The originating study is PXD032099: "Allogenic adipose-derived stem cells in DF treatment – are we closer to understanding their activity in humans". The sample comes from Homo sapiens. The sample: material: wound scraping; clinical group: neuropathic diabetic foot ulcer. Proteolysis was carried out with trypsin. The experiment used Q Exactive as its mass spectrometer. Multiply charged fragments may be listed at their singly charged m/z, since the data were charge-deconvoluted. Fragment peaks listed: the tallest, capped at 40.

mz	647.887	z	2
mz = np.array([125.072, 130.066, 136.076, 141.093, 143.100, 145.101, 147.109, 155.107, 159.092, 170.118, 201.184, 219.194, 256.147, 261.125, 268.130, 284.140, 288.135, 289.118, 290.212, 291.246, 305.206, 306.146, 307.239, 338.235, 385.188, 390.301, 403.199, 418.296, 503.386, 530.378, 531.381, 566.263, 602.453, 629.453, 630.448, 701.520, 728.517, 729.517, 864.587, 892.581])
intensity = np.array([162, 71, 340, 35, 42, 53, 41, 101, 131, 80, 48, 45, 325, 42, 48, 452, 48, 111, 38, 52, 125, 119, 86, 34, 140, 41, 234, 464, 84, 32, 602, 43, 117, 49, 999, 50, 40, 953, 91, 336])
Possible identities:
1) (+304.21)-LLVVYPWT [0.99]
Elemental formula: C58[13C]7H99N12[15N]O14; Theoretical neutral mass: 1293.7640 Da; Share of listed intensity explained: 81%; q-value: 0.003; Cleavage: one end was not made by the enzyme
Peak annotations:
136.076  imm. Y
159.092  imm. W
256.147  internal PW-CO
261.125  internal YP
284.140  internal PW
288.135  y(2)-H2O
306.146  y(2)
385.188  y(3)-H2O
390.301  a(1)
403.199  y(3)
418.296  b(1)
503.386  a(2)
531.381  b(2)
566.263  y(4)
602.453  a(3)
630.448  b(3)
701.520  a(4)
729.517  b(4)
864.587  a(5)
892.581  b(5)